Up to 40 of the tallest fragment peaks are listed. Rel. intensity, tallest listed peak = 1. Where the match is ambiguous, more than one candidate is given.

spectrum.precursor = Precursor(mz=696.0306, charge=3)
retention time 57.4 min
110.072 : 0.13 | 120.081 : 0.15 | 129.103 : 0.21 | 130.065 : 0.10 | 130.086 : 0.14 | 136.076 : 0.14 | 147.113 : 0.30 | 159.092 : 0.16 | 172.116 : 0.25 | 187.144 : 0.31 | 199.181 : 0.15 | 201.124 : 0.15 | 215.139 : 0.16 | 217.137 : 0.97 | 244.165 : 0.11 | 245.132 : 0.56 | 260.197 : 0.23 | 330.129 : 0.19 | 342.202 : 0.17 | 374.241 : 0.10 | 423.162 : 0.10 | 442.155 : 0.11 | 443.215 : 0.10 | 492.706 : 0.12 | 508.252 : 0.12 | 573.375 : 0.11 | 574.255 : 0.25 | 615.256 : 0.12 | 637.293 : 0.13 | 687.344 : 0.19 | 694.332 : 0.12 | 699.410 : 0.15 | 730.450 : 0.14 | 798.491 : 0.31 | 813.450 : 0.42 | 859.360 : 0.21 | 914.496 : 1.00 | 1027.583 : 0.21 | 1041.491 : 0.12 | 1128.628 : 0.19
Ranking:
- MLVDDIGDVTITND(-18.01)GATILK	55%
- MLVDDIGDVTITNDGAT(-18.01)ILK	30%
Same sequence; the site is what is uncertain.
Taxon: Homo sapiens
Identified fragments, taking the likeliest candidate:
m/z 914.496: y9
m/z 217.137: a2
m/z 245.132: b2
m/z 813.450: y8
m/z 187.144: y3++
m/z 147.113: y1
m/z 574.255: b5
m/z 260.197: y2
m/z 1027.583: y10
m/z 129.103: y1-H2O
m/z 1128.628: y11
m/z 330.129: int VDD
m/z 687.344: b6
m/z 215.139: int TI
m/z 201.124: int VT
m/z 699.410: y7
m/z 130.086: y1-NH3
m/z 1041.491: b10-H2O
m/z 443.215: int LVDD

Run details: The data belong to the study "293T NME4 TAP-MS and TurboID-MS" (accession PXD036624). Species: Homo sapiens. Sample details: strain: HEK293T; material: cells; treatment: bait: NME4. The sample was digested using trypsin. Fragmentation by HCD; spectra measured on Q Exactive HF.